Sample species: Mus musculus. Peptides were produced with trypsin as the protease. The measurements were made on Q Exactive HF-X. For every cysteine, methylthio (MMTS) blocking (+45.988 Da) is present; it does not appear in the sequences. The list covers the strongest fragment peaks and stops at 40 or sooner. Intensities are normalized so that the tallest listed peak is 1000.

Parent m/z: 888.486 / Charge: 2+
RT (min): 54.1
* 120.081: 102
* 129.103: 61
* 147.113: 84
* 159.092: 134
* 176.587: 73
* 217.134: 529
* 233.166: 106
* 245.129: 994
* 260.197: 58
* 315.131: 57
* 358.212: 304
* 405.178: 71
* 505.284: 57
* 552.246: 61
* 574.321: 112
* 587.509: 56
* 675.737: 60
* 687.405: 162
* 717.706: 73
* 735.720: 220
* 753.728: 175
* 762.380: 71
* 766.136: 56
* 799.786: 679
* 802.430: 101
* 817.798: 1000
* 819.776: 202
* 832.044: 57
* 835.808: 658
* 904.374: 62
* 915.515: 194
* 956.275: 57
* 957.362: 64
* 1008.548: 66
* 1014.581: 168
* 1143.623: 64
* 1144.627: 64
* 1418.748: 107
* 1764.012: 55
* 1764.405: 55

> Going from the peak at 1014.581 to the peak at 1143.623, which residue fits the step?
gap=129.042; residue=glutamate (E); residue mass=129.043

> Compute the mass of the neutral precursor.
1774.957 Da = 2 × (m/z − 1.00728).

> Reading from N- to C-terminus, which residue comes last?
K = lysine.

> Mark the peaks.
147.11 [y(1) +K] | 260.20 [y(2) +I] | 574.32 [y(6)] | 687.41 [y(7) +L] | 802.43 [y(8) +D] | 915.52 [y(9) +I] | 1014.58 [y(10) +V] | 1143.62 [y(11) +E] | 1418.75 [y(13) +FQ] | 245.13 [b(2) +PF] | 358.21 [b(3) +I] | 505.28 [b(4) +F] | 762.38 [b(6) +QE] | 129.10 [y(1)-H2O] | 217.13 [a(2)] | 315.13 [int. GGEA] | 405.18 [int. FQE] | 120.08 [immonium F] | 1144.63 [y(11) 13C]

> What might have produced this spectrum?
* PFIFQEVIDLGGEAIK	secure, 99%

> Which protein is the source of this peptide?
Pancreatic alpha-amylase 2a5 (Amy2a5, P00688), residues 240 to 255 (not unique: other genes encoding it, 1).

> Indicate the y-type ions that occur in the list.
y1, y2, y6, y7, y8, y9, y10, y11 and y13.

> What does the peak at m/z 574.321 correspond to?
Ion y(6) is the peak at m/z 574.321: the last 6 residues (GGEAIK), charge 1+.